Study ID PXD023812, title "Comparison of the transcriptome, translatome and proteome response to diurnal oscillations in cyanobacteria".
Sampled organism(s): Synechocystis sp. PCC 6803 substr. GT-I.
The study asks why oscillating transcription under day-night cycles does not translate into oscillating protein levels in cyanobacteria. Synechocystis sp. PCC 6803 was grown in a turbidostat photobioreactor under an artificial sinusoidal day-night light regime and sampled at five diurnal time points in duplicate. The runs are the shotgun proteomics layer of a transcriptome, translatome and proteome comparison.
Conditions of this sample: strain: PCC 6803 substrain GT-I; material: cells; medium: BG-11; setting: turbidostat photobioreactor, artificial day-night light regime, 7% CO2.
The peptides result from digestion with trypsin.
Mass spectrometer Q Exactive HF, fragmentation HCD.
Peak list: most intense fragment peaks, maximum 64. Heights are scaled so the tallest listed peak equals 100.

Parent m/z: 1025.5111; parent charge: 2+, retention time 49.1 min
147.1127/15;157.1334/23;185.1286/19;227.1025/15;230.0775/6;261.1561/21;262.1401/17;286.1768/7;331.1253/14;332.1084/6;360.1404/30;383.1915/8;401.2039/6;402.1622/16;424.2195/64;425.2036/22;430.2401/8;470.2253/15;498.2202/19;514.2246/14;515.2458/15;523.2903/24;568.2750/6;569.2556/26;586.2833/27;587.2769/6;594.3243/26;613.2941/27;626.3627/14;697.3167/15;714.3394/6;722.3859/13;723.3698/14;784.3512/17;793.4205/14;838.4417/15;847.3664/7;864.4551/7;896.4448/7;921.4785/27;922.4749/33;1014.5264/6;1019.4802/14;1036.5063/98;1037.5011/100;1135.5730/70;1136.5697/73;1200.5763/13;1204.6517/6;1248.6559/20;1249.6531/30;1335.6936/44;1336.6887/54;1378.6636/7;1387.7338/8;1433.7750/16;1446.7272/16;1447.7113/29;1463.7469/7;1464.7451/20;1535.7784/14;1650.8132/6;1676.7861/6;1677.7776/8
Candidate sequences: {"ALTDNAQSLVN[+0.9840]GAAQAVYNK via the M+1 peak": 0.60, "ALTDNAQ[+0.9840]SLVN[+0.9840]GAAQAVYNK": 0.10}
A deamidated peptide is hard to tell from a heavier isotope of the unmodified one.
Peak annotations (best match):
147.1127/15 y1;157.1334/23 a2;185.1286/19 b2;227.1025/15 unassigned;230.0775/6 internal DN;261.1561/21 y2;262.1401/17 unassigned;286.1768/7 b3;331.1253/14 internal TDN;332.1084/6 unassigned;360.1404/30 unassigned;383.1915/8 b4-H2O;401.2039/6 b4;402.1622/16 internal TDNA;424.2195/64 y3;425.2036/22 unassigned;430.2401/8 unassigned;470.2253/15 unassigned;498.2202/19 b5-NH3;514.2246/14 unassigned;515.2458/15 b5;523.2903/24 y4;568.2750/6 b6-H2O;569.2556/26 b6-NH3;586.2833/27 b6;587.2769/6 unassigned;594.3243/26 y5;613.2941/27 unassigned;626.3627/14 unassigned;697.3167/15 b7-NH3;714.3394/6 b7;722.3859/13 y6;723.3698/14 y14-H2O++;784.3512/17 b8-NH3;793.4205/14 y7;838.4417/15 unassigned;847.3664/7 unassigned;864.4551/7 y8;896.4448/7 b9-H2O;921.4785/27 y9;922.4749/33 y9 isotope;1014.5264/6 unassigned;1019.4802/14 y10-NH3;1036.5063/98 y10;1037.5011/100 y10 isotope;1135.5730/70 y11;1136.5697/73 y11 isotope;1200.5763/13 unassigned;1204.6517/6 unassigned;1248.6559/20 y12;1249.6531/30 y12 isotope;1335.6936/44 y13;1336.6887/54 y13 isotope;1378.6636/7 unassigned;1387.7338/8 unassigned;1433.7750/16 unassigned;1446.7272/16 y14-NH3;1447.7113/29 unassigned;1463.7469/7 y14;1464.7451/20 y14 isotope;1535.7784/14 unassigned;1650.8132/6 unassigned;1676.7861/6 unassigned;1677.7776/8 unassigned